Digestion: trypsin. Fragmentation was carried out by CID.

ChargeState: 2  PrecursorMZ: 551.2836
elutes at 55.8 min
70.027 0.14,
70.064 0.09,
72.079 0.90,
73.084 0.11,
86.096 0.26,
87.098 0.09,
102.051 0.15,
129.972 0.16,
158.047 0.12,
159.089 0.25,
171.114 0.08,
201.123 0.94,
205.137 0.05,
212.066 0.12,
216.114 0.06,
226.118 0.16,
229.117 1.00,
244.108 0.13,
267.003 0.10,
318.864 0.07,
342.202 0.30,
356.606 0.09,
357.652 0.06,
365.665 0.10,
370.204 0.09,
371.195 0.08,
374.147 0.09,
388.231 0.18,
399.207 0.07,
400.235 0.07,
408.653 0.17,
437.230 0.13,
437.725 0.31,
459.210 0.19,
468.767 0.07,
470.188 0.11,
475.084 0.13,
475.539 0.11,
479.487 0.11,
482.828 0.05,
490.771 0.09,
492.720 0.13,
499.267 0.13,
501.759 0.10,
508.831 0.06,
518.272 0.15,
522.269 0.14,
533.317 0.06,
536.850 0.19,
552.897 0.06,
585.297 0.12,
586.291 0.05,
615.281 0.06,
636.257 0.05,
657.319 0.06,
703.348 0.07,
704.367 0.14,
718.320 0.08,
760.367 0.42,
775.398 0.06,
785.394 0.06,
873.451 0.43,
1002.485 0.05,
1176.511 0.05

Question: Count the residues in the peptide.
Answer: 9 residues in total.

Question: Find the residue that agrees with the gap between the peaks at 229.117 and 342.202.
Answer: Taking the difference yields 113.085, in agreement with leucine or isoleucine (L/I), residue mass 113.084.

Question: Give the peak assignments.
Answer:
388.231: y3 +VNR
703.348: y5 +WE
760.367: y6 +G
873.451: y7 +L
437.230: y7++
1002.485: y8 +E
501.759: y8++
229.117: b2 +VE
342.202: b3 +L
585.297: b5 +GW
371.195: y3-NH3
499.267: y4-H2O
201.123: a2
244.108: int. GW
72.079: imm. V
86.096: imm. L/I
159.089: imm. W
73.084: imm. V iso1

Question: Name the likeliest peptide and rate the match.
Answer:
#1 VELGWEVNR | strong, 90%

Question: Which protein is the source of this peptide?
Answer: DNA-directed RNA polymerase subunit Rpo1N (rpoA', I3R1G2), residues 472 to 480 (other genes whose proteins hold it: 1).

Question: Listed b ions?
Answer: b2, b3 and b5.